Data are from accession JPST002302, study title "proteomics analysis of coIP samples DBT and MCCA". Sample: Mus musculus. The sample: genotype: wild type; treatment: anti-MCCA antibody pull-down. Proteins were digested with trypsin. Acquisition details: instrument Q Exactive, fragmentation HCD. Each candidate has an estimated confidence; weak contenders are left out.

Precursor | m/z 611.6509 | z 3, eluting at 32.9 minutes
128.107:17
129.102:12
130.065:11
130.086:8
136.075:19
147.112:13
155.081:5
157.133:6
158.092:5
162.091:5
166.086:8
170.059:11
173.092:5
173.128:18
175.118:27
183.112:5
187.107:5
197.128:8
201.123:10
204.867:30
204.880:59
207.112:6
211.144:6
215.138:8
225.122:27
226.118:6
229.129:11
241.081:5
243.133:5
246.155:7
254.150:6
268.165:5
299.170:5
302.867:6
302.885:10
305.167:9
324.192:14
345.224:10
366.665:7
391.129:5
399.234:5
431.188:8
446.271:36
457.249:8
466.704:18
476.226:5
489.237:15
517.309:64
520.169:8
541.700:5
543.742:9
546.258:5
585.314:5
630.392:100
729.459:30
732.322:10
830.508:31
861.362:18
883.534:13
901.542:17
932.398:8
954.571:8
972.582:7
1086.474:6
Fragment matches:
- y1 +R, 175.118
- y2 +A, 246.155
- y3 +V, 345.224
- y4 +T, 446.271
- y5 +A, 517.309
- y6 +L, 630.392
- y7 +V, 729.459
- y8 +T, 830.508
- y9 +A, 901.542
- y10 +A, 972.582
- y1-NH3, 158.092
- y2-NH3, 229.129
- y9-H2O, 883.534
- y10-H2O, 954.571
- b2-H2O, 226.118
- a1, 129.102
- internal AT-H2O, 155.081
- internal AT, 173.092
- internal TV-CO, 173.128
- internal TV-H2O, 183.112
- internal SV, 187.107
- internal TV, 201.123
- internal M(ox)GGE, 391.129
Top hit: (carb)-ISVM(ox)GGEQAATVLATVAR
Assignment confidence: 0.35
Neutral mass: 1831.931 Da